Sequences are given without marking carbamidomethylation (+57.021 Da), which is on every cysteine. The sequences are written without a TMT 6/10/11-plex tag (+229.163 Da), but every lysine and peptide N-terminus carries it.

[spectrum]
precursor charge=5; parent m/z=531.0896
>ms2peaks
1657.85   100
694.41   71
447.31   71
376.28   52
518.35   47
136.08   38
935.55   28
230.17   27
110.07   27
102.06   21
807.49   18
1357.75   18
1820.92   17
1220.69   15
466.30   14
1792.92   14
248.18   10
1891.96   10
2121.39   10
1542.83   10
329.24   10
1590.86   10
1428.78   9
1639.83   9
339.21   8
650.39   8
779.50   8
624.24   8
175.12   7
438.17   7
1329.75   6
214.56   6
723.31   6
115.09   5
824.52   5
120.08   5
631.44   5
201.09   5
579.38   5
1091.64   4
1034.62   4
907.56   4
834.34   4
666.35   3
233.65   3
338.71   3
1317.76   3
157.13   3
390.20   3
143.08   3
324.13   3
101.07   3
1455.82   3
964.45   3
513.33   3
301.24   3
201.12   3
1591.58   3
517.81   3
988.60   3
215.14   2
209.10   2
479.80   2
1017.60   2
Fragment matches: y_1+ = 376.28; y_2+ = 447.31; y_3+ = 518.35; y_4+ = 631.44; b_1+ = 329.24; b_2+ = 466.30; b_2++ = 233.65; b_3+ = 579.38; b_4+ = 694.41; b_5+ = 807.49; b_6+ = 935.55; b_7+ = 1034.62; b_7++ = 517.81; b_8+ = 1091.64; b_9+ = 1220.69; b_10+ = 1357.75; b_11+ = 1428.78; b_12+ = 1542.83; b_13+ = 1657.85; b_14+ = 1820.92; b_15+ = 1891.96; b_7-NH3+ = 1017.60; b_13-H2O+ = 1639.83; a_1+ = 301.24; a_5+ = 779.50; a_6+ = 907.56; a_10+ = 1329.75; a_14+ = 1792.92; AA-CO internal = 115.09; AA internal = 143.08; AE internal = 201.09; HA internal = 209.10; GEH internal = 324.13; HAND internal = 438.17; immonium Q = 101.07; immonium E = 102.06; immonium H = 110.07; immonium Y = 136.08; tag ion = 230.17
Peptide: VHLDIQVGEHANDYAEIAAK
Certainty: 99%
Alternative assignments: none
Mods: only the fixed ones
Elemental formula: C112[13C]8H189N29[15N]2O36
Theoretical neutral mass: 2650.4121 Da
Mass error: -0.2 ppm
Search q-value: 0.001
Source protein: Transmembrane emp24 domain-containing protein 9 (TMED9, Q9BVK6)
Location: 139-158

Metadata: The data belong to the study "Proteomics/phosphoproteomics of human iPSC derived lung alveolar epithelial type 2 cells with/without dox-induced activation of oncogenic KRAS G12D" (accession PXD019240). This sample is of Homo sapiens origin. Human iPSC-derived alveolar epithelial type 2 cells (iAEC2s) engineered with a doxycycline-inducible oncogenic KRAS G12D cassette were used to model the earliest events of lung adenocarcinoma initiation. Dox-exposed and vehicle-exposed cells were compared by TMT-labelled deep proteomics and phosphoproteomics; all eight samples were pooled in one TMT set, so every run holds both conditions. Conditions of this sample: strain: iPSC line with NKX2-1 GFP and SFTPC tdTomato reporters; material: iPSC-derived alveolar epithelial type 2 cells; genotype: doxycycline-inducible KRAS G12D in AAVS1; extract: whole proteome; tmt mix: doxycycline vs vehicle. Enzyme used for proteolysis: trypsin. Data acquired on Q Exactive HF-X. Fragments with a clear isotope pattern were recalculated as singly charged ions.